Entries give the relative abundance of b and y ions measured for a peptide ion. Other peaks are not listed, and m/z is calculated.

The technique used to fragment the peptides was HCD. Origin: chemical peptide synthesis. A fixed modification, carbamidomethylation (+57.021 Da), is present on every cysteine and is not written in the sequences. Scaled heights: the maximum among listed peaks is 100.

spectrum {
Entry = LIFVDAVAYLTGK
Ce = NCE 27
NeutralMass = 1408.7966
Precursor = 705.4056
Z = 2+
227.175/72 = b2
374.244/32 = b3
592.322/15 = y11++
652.366/17 = y6
751.435/24 = y7
822.472/20 = y8
937.499/70 = y9
1036.567/33 = y10
1183.636/100 = y11
}

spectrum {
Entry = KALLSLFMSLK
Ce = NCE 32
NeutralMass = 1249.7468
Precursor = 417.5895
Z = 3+
147.113/65 = y1
260.197/44 = y2
313.223/26 = b3
347.229/70 = y3
426.307/21 = b4
478.269/96 = y4
513.340/62 = b5
625.338/100 = y5
738.422/18 = y6
825.454/16 = y7
}

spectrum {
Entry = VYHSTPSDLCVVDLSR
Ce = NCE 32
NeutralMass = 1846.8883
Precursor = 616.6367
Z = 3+
175.119/8 = y1
262.151/7 = y2
295.169/1 = y5++
343.169/1 = b6++
344.703/1 = y6++
375.235/34 = y3
400.198/12 = b3
424.718/5 = y7++
444.198/15 = b8++
481.260/1 = y8++
487.230/6 = b4
490.262/49 = y4
500.740/6 = b9++
580.756/2 = b10++
588.278/16 = b5
589.330/100 = y5
630.816/1 = y11++
688.399/64 = y6
772.362/4 = b7
848.429/43 = y7
887.389/47 = b8
961.514/3 = y8
1000.473/25 = b9
1160.504/12 = b10
1259.573/3 = b11
}

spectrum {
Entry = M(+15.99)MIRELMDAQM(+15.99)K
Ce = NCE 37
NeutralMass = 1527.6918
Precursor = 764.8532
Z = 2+
147.113/89 = y1
294.148/63 = y2
392.167/18 = b3
395.701/16 = b6++
493.244/18 = y4
518.735/73 = b8++
554.253/18 = b9++
677.311/20 = b5
790.395/37 = b6
921.435/21 = b7
1036.462/100 = b8
1107.500/54 = b9
1235.558/29 = b10
}